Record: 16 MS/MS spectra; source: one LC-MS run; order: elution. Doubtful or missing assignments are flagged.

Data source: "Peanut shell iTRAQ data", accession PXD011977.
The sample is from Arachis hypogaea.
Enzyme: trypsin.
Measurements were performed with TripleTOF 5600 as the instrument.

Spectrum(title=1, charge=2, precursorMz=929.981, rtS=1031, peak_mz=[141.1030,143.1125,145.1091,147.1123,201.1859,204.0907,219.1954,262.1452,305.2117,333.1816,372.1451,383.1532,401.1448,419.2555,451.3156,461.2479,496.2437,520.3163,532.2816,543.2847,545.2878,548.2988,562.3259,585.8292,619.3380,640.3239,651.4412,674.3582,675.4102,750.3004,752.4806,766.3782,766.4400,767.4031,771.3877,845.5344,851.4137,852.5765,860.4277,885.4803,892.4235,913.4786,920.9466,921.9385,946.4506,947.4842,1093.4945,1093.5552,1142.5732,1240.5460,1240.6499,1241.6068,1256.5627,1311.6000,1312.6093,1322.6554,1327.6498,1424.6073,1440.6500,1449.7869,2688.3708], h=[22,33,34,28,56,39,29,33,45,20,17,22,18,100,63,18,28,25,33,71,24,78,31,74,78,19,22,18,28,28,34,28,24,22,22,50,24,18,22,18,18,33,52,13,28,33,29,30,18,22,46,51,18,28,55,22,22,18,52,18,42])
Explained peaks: 305.2117 -> tag ion | 333.1816 -> y3 | 419.2555 -> b1 | 461.2479 -> y4 | 532.2816 -> y5 | 548.2988 -> b2 | 619.3380 -> b3 | 674.3582 -> y7 | 771.3877 -> y8-NH3 | 885.4803 -> a5 | 913.4786 -> b5 | 1093.5552 -> y11 | 1327.6498 -> b10
Candidates, best first:
- [iTRAQ8plex]-NEAFFSANAAAQASR (confidence 0.99)
Mods: an iTRAQ 8-plex tag on the N-terminus; Chemical formula: C73[13C]7H123N24[15N]O26; Calculated monoisotopic mass: 1857.9276 Da; Order not shown by the fragments: S6-N8, A13-R15

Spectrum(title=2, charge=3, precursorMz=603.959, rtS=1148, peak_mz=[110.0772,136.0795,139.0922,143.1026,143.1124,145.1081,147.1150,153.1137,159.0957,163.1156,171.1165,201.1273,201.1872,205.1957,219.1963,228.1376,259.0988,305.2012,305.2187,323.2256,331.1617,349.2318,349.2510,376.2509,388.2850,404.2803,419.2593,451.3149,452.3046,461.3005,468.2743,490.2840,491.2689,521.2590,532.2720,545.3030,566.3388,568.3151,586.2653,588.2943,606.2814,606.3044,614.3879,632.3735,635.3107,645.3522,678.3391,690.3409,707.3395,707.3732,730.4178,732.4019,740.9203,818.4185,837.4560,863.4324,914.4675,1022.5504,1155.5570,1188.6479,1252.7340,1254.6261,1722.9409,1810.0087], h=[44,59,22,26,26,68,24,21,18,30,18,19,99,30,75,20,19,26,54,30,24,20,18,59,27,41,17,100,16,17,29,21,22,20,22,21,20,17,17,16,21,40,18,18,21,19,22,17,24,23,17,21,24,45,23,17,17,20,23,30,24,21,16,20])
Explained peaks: 419.2593 -> b2 | 532.2720 -> y4 | 588.2943 -> y10^2 | 645.3522 -> y5 | 730.4178 -> b5-H2O | 732.4019 -> y6 | 863.4324 -> b6
Candidates, best first:
- [iTRAQ8plex]-GGESIDTNSLDELR (confidence 0.90)
Mods: an iTRAQ 8-plex tag on the N-terminus; Chemical formula: C67[13C]7H124N21[15N]O30; Calculated monoisotopic mass: 1808.9059 Da; Order not shown by the fragments: G1-G2, E3-S4, I5-D6, T7-N8, D11-R14

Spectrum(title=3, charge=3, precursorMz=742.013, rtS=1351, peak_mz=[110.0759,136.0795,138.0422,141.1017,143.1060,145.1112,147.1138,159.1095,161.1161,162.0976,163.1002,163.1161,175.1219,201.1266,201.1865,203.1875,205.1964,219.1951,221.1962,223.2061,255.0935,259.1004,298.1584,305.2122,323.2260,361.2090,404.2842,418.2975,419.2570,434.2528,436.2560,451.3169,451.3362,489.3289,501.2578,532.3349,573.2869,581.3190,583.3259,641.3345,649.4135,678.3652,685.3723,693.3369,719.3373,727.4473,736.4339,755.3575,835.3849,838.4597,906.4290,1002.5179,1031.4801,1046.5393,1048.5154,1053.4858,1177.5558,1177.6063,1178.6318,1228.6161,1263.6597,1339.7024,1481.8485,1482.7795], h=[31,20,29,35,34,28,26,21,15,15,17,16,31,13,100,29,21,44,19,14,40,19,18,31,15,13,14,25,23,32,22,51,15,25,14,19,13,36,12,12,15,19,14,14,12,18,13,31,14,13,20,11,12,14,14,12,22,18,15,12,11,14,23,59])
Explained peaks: 175.1219 -> y1 | 305.2122 -> tag ion | 434.2528 -> b1 | 501.2578 -> b6^2 | 581.3190 -> b2 | 678.3652 -> b3 | 719.3373 -> y6
Candidates, best first:
- [iTRAQ8plex]-EFPHADEFDLEQAESR (confidence 0.90)
Mods: an iTRAQ 8-plex tag on the N-terminus; Chemical formula: C90[13C]7H142N25[15N]O34; Calculated monoisotopic mass: 2223.0387 Da; Order not shown by the fragments: H4-D6, E7-L10, E11-S15

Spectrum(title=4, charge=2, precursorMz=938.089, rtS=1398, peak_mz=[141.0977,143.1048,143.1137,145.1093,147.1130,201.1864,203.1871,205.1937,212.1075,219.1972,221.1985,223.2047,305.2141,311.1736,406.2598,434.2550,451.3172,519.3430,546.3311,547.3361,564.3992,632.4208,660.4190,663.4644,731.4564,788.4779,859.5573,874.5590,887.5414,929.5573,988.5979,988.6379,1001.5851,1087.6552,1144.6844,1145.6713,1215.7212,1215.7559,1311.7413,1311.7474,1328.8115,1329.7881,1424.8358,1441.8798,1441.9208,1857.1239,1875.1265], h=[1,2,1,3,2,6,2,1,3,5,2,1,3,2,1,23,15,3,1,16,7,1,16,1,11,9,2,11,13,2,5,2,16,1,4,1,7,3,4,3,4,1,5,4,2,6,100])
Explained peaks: 406.2598 -> a1 | 434.2550 -> b1 | 451.3172 -> y1 | 519.3430 -> a2 | 547.3361 -> b2 | 564.3992 -> y2 | 632.4208 -> a3 | 660.4190 -> b3 | 663.4644 -> y3 | 731.4564 -> b4 | 788.4779 -> b5 | 874.5590 -> y5 | 887.5414 -> b6 | 929.5573 -> parent-NH3^2 | 988.5979 -> y6 | 1001.5851 -> b7 | 1087.6552 -> y7 | 1144.6844 -> y8 | 1215.7212 -> y9 | 1311.7474 -> b10 | 1328.8115 -> y10 | 1424.8358 -> b11 | 1441.8798 -> y11
Candidates, best first:
- [iTRAQ8plex]-EIIAGVNPNVIK[iTRAQ8plex] (confidence 0.99)
Mods: an iTRAQ 8-plex tag on the N-terminus and an iTRAQ 8-plex tag on K12; Chemical formula: C71[13C]14H147N21[15N]2O23; Calculated monoisotopic mass: 1874.1451 Da; Order not shown by the fragments: P8-N9

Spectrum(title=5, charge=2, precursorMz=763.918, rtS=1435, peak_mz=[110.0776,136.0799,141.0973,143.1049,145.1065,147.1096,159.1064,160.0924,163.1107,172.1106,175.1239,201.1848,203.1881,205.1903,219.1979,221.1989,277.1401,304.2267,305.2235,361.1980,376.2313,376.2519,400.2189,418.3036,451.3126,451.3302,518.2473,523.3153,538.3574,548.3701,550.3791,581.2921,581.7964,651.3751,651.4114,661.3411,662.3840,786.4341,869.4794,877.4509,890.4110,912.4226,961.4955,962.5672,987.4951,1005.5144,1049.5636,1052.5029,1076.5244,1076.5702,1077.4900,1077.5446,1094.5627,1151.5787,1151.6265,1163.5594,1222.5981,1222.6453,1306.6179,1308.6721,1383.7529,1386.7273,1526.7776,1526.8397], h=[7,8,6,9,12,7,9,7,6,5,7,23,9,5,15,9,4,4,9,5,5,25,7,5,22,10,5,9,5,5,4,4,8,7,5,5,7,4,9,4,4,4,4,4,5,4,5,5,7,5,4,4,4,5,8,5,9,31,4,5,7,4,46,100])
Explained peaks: 376.2519 -> b1 | 451.3126 -> y1 | 523.3153 -> b2 | 651.3751 -> b3 | 961.4955 -> b5 | 987.4951 -> y5-NH3 | 1076.5244 -> b6 | 1151.6265 -> y6 | 1526.8397 -> parent
Candidates, best first:
- [iTRAQ8plex]-AFQYFDK[iTRAQ8plex] (confidence 0.90)
Mods: an iTRAQ 8-plex tag on the N-terminus and an iTRAQ 8-plex tag on K7; Chemical formula: C59[13C]14H107N15[15N]2O18; Calculated monoisotopic mass: 1525.8390 Da; Order not shown by the fragments: Y4-F5

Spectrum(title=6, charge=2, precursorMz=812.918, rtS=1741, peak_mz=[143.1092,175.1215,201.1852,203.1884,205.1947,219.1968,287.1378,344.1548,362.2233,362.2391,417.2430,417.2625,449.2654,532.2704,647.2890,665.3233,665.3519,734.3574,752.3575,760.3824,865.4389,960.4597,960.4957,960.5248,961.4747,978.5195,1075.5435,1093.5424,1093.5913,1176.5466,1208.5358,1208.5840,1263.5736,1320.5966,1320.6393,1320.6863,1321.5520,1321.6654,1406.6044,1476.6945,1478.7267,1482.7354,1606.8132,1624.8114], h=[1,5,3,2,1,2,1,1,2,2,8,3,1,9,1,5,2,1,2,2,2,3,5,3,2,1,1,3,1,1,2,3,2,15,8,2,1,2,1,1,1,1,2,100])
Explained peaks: 175.1215 -> y1 | 287.1378 -> y2-NH3 | 362.2391 -> b1 | 417.2430 -> y3 | 449.2654 -> b2 | 532.2704 -> y4 | 647.2890 -> y5 | 665.3519 -> b4 | 734.3574 -> b5-H2O | 760.3824 -> y6 | 960.4957 -> y8 | 960.5248 -> b7-H2O | 1075.5435 -> y9 | 1208.5840 -> b9 | 1321.6654 -> b10
Candidates, best first:
- [iTRAQ8plex]-GSTDSILDDLER (confidence 0.99)
Mods: an iTRAQ 8-plex tag on the N-terminus; Chemical formula: C60[13C]7H113N18[15N]O27; Calculated monoisotopic mass: 1623.8258 Da; Order not shown by the fragments: S5-I6

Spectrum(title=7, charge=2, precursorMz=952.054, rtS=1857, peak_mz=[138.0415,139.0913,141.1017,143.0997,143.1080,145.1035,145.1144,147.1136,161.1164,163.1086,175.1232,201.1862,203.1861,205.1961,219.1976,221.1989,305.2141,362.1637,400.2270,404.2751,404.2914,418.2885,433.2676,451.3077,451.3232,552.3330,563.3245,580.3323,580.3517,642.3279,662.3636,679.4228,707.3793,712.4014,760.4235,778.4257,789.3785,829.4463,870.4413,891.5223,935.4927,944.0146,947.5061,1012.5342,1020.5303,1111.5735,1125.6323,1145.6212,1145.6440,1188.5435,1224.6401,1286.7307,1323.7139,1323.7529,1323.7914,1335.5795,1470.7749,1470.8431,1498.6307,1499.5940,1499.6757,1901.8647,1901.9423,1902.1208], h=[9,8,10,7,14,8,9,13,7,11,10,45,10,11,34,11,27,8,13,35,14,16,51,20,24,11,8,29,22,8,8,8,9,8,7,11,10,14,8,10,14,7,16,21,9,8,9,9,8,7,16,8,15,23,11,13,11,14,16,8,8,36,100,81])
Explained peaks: 433.2676 -> b1 | 451.3232 -> y1 | 552.3330 -> a2 | 563.3245 -> y7^2 | 580.3323 -> b2 | 580.3517 -> y2 | 662.3636 -> y9^2 | 679.4228 -> y3 | 760.4235 -> b4-H2O | 778.4257 -> b4 | 891.5223 -> b5 | 1012.5342 -> y6 | 1125.6323 -> y7 | 1224.6401 -> b8 | 1323.7139 -> b9 | 1323.7529 -> y9 | 1470.8431 -> y10
Candidates, best first:
- [iTRAQ8plex]-QFPTIGFEVEK[iTRAQ8plex] (confidence 0.99)
Mods: an iTRAQ 8-plex tag on the N-terminus and an iTRAQ 8-plex tag on K11; Chemical formula: C75[13C]14H139N19[15N]2O24; Calculated monoisotopic mass: 1902.0712 Da; Order not shown by the fragments: P3-T4, G6-E8

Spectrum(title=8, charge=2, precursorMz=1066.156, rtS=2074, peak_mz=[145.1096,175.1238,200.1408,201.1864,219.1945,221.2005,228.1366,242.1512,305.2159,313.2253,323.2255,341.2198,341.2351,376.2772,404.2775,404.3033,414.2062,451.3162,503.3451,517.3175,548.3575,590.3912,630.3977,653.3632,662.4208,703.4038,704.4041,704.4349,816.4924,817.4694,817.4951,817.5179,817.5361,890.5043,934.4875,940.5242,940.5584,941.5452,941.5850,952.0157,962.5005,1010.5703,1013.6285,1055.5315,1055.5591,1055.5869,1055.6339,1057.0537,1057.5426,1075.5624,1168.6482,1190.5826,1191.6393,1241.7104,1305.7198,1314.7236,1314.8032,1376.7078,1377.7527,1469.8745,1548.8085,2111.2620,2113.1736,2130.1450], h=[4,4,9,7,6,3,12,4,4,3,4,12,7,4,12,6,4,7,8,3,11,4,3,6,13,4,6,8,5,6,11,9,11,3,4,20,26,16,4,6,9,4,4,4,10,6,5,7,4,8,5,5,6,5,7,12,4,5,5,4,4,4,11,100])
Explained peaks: 305.2159 -> tag ion | 404.2775 -> b1 | 451.3162 -> y1 | 503.3451 -> b2 | 590.3912 -> b3 | 662.4208 -> y3 | 704.4349 -> b4 | 817.5179 -> b5 | 1013.6285 -> b7 | 1469.8745 -> b11
Candidates, best first:
- [iTRAQ8plex]-VVSNIPVDILDNPK[iTRAQ8plex] (confidence 0.90)
Mods: an iTRAQ 8-plex tag on the N-terminus and an iTRAQ 8-plex tag on K14; Chemical formula: C82[13C]14H163N23[15N]2O28; Calculated monoisotopic mass: 2130.2510 Da; Order not shown by the fragments: P6-V7, D8-D11, N12-P13

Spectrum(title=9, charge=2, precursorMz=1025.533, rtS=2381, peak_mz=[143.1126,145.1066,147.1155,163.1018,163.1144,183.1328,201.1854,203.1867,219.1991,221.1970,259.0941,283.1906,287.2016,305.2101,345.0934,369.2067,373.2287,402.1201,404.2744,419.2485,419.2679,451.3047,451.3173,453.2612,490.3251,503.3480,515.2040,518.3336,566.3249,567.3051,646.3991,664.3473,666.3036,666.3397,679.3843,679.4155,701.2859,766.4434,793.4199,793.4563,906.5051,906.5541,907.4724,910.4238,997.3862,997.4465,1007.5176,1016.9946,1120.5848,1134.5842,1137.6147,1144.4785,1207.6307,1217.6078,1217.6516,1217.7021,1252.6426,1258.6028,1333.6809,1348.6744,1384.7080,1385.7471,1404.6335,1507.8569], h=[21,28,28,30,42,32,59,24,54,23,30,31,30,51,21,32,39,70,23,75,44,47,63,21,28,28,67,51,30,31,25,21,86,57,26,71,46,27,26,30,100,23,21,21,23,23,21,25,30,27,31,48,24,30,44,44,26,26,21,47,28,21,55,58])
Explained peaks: 305.2101 -> tag ion | 419.2485 -> b1 | 490.3251 -> a2 | 518.3336 -> b2 | 793.4563 -> b4 | 1016.9946 -> parent-NH3^2 | 1144.4785 -> y10 | 1252.6426 -> b8-NH3 | 1384.7080 -> b9 | 1404.6335 -> y12
Candidates, best first:
- [iTRAQ8plex]-NVQFIFSEDFGTEGR (confidence 0.90)
Mods: an iTRAQ 8-plex tag on the N-terminus; Chemical formula: C85[13C]7H136N23[15N]O29; Calculated monoisotopic mass: 2049.0110 Da; Order not shown by the fragments: F6-D9, F10-R15

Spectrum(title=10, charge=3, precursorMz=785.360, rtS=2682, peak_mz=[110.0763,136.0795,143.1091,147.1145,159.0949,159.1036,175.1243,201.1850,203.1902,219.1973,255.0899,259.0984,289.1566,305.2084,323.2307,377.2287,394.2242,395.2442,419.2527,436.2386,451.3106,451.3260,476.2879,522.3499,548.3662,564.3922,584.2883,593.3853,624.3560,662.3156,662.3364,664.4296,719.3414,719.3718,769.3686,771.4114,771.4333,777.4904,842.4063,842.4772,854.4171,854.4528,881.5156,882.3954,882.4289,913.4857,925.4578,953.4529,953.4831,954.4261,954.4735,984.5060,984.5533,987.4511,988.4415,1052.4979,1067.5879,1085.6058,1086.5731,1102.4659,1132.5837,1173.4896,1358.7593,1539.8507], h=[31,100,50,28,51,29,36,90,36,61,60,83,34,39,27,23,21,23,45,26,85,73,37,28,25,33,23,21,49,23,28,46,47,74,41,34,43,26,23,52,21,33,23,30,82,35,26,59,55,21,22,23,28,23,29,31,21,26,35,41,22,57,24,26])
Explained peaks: 289.1566 -> y2 | 305.2084 -> tag ion | 419.2527 -> b1 | 436.2386 -> y3 | 662.3364 -> b3 | 719.3718 -> b4 | 769.3686 -> y5 | 882.4289 -> b5 | 925.4578 -> a6 | 953.4529 -> b6 | 987.4511 -> y7 | 1102.4659 -> y8 | 1173.4896 -> y9
Candidates, best first:
- [iTRAQ8plex]-NQDGYAVEADSMWFFNR (confidence 0.99)
Mods: an iTRAQ 8-plex tag on the N-terminus; Chemical formula: C98[13C]7H148N27[15N]O32S; Calculated monoisotopic mass: 2353.0740 Da; Order not shown by the fragments: Q2-D3, V7-E8, S11-M12, W13-F14, N16-R17

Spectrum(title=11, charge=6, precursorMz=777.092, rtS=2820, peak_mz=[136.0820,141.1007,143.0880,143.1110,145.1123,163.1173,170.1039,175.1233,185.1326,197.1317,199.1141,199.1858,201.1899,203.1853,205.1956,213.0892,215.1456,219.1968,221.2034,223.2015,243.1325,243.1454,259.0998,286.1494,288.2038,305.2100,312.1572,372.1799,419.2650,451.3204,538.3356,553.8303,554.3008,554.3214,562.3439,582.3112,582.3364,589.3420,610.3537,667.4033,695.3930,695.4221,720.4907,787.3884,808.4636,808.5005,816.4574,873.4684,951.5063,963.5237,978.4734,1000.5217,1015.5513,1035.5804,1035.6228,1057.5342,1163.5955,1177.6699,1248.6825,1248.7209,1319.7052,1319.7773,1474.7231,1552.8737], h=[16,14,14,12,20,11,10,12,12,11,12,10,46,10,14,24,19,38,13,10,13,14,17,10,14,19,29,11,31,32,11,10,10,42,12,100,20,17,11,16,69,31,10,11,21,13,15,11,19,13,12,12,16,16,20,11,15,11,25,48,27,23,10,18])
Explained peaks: 259.0998 -> int. SGN | 305.2100 -> tag ion | 451.3204 -> y1 | 553.8303 -> y7^2 | 554.3214 -> a3 | 582.3112 -> b3 | 589.3420 -> y8^2 | 667.4033 -> a4 | 695.3930 -> b4 | 720.4907 -> y3 | 808.5005 -> b5 | 951.5063 -> b13^2 | 1035.6228 -> y6 | 1057.5342 -> b15^2 | 1177.6699 -> y8 | 1248.7209 -> y9 | 1319.7773 -> y10
Candidates, best first:
- [iTRAQ8plex]-GGYIISDNSSGNK[iTRAQ8plex]PDVILIGTGSELEIAAAAGEEIRK[iTRAQ8plex] (confidence 0.45)
- [iTRAQ8plex]-GGYIISDNSSGNK[iTRAQ8plex]PDVILIGTGSELEIAAAAGEELRK[iTRAQ8plex] (confidence 0.45)

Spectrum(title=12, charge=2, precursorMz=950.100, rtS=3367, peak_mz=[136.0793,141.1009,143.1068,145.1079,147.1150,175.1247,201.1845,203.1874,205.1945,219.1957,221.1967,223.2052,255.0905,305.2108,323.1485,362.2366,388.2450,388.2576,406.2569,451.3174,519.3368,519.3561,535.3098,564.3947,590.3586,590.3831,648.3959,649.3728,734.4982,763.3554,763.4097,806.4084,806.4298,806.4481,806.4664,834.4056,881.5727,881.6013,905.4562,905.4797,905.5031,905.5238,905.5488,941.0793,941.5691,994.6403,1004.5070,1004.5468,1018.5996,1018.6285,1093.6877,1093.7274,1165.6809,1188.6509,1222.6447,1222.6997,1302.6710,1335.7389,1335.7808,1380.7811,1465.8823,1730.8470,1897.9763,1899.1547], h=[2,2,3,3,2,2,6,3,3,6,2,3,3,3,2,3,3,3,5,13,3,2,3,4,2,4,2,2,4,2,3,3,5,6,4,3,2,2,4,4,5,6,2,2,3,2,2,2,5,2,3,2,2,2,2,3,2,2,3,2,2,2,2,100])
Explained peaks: 305.2108 -> tag ion | 406.2569 -> b1 | 451.3174 -> y1 | 519.3368 -> b2 | 564.3947 -> y2 | 590.3831 -> b3 | 734.4982 -> y4 | 806.4481 -> b5 | 881.5727 -> y5 | 905.5238 -> b6 | 941.0793 -> parent-H2O^2 | 941.5691 -> parent-NH3^2 | 1018.5996 -> b7 | 1093.7274 -> y7 | 1165.6809 -> b8 | 1222.6997 -> b9 | 1335.7808 -> b10
Candidates, best first:
- [iTRAQ8plex]-TLATDVLFGLLK[iTRAQ8plex] (confidence 0.90)
- [iTRAQ8plex]-TLATDVLFGLIK[iTRAQ8plex] (confidence 0.10)
Mods: an iTRAQ 8-plex tag on the N-terminus and an iTRAQ 8-plex tag on K12; Chemical formula: C75[13C]14H151N19[15N]2O23; Calculated monoisotopic mass: 1898.1702 Da; Order not shown by the fragments: T4-D5

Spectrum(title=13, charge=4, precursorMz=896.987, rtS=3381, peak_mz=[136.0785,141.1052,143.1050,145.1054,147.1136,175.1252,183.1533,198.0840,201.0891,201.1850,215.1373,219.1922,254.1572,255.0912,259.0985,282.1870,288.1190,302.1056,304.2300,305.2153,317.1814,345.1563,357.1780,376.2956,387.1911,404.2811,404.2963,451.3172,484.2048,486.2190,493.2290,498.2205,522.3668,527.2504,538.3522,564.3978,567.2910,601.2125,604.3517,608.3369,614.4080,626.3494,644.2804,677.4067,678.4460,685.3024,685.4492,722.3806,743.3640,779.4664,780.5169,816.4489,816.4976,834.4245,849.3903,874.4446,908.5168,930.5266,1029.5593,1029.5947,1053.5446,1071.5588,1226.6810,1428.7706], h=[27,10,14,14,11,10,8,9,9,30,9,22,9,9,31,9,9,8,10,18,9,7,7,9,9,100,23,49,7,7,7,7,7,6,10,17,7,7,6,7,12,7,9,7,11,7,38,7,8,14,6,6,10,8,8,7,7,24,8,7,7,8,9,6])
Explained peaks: 136.0785 -> Imm-Y | 288.1190 -> int. SAE | 345.1563 -> int. MNV | 404.2811 -> b1 | 451.3172 -> y1 | 493.2290 -> int. VYET | 564.3978 -> y2 | 614.4080 -> b3 | 678.4460 -> y3 | 685.4492 -> b4 | 816.4976 -> b5 | 908.5168 -> y5 | 930.5266 -> b6 | 1029.5947 -> b7 | 1226.6810 -> b9-H2O
Candidates, best first:
- [iTRAQ8plex]-VPIAMNVNTIDDALSAEVAADVYETNIK[iTRAQ8plex] (confidence 0.90)
Mods: an iTRAQ 8-plex tag on the N-terminus and an iTRAQ 8-plex tag on K28; Chemical formula: C143[13C]14H258N38[15N]2O52S; Calculated monoisotopic mass: 3583.8905 Da; Order not shown by the fragments: P2-I3, N8-Y23, E24-T25

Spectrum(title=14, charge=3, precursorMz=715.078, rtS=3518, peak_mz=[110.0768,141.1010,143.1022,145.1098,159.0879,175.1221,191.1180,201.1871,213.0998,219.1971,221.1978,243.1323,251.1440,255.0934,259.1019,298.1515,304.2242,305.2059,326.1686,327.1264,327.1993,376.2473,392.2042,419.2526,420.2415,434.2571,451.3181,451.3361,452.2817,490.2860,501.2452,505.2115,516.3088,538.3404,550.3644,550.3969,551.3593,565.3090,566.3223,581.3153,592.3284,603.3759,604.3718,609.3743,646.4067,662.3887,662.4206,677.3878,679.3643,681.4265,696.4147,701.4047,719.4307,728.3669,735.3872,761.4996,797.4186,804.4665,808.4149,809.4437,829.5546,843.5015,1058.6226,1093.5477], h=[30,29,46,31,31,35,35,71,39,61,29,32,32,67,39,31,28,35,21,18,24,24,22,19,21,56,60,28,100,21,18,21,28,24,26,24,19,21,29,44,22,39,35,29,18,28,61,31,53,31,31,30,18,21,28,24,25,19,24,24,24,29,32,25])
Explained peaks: 451.3181 -> y1 | 452.2817 -> b1 | 550.3969 -> y2 | 662.4206 -> b3 | 681.4265 -> y3 | 761.4996 -> b4 | 1058.6226 -> b7-H2O
Candidates, best first:
- [iTRAQ8plex]-FPLVLDSVVSTMVK[iTRAQ8plex] (confidence 0.90)
Mods: an iTRAQ 8-plex tag on the N-terminus and an iTRAQ 8-plex tag on K14; Chemical formula: C85[13C]14H167N21[15N]2O26S; Calculated monoisotopic mass: 2142.2584 Da; Order not shown by the fragments: P2-L3, L5-T11

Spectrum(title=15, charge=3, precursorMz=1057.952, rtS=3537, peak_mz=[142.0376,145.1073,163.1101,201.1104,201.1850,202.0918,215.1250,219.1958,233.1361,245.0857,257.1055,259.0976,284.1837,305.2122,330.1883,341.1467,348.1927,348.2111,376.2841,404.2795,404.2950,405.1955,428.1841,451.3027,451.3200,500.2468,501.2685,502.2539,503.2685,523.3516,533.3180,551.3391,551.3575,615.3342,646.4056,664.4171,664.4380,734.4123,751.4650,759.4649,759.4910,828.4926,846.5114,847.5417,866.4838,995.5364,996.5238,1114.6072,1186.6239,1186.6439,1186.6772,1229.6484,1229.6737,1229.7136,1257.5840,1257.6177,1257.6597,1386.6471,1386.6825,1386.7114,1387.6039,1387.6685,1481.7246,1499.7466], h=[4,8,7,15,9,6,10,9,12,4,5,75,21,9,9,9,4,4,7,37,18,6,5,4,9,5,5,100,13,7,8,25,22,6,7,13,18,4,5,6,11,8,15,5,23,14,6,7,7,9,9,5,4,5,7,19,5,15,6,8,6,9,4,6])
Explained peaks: 305.2122 -> tag ion | 376.2841 -> a1 | 404.2795 -> b1 | 451.3200 -> y1 | 533.3180 -> b2 | 615.3342 -> y8^2 | 646.4056 -> b3 | 759.4910 -> b4 | 846.5114 -> b5 | 1114.6072 -> y7-H2O | 1186.6772 -> b9 | 1229.6737 -> y8
Candidates, best first:
- [iTRAQ8plex]-VELLSPAGDVVSAVLTSPSGNYLFK[iTRAQ8plex] (confidence 0.90)
Mods: an iTRAQ 8-plex tag on the N-terminus and an iTRAQ 8-plex tag on K25; Chemical formula: C131[13C]14H235N33[15N]2O43; Calculated monoisotopic mass: 3170.7688 Da; Order not shown by the fragments: P6-D9, V10-S17, P18-F24

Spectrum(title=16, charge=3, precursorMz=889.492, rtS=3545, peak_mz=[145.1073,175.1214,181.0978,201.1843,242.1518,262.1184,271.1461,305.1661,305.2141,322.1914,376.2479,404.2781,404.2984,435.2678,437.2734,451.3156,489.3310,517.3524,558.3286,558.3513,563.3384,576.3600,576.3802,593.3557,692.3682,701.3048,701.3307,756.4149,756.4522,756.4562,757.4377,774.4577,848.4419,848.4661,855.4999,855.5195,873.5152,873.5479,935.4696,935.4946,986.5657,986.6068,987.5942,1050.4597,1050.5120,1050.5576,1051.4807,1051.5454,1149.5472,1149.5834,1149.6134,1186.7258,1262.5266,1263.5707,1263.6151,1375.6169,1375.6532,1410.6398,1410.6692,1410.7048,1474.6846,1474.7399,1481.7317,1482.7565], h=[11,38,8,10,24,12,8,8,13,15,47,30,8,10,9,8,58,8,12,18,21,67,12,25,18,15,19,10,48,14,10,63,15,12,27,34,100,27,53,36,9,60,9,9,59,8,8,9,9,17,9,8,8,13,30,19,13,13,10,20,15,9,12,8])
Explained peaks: 175.1214 -> y1 | 262.1184 -> int. FN | 305.1661 -> y2-NH3 | 322.1914 -> y2 | 376.2479 -> b1 | 435.2678 -> y3 | 489.3310 -> b2 | 558.3513 -> b3-H2O | 563.3384 -> y4 | 576.3600 -> b3 | 692.3682 -> y5 | 756.4562 -> b5-H2O | 774.4577 -> b5 | 848.4661 -> y7 | 855.5195 -> b6-H2O | 873.5479 -> b6 | 935.4946 -> y8 | 986.6068 -> b7 | 1050.5120 -> y9 | 1149.5834 -> y10 | 1263.6151 -> y11 | 1410.7048 -> y12 | 1481.7317 -> y13
Candidates, best first:
- [iTRAQ8plex]-ALSPTVLQAAFNVDSGVEQLFR (confidence 0.99)
Mods: an iTRAQ 8-plex tag on the N-terminus; Chemical formula: C113[13C]7H192N31[15N]O36; Calculated monoisotopic mass: 2665.4382 Da; Order not shown by the fragments: P4-T5, Q8-A9, G16-V17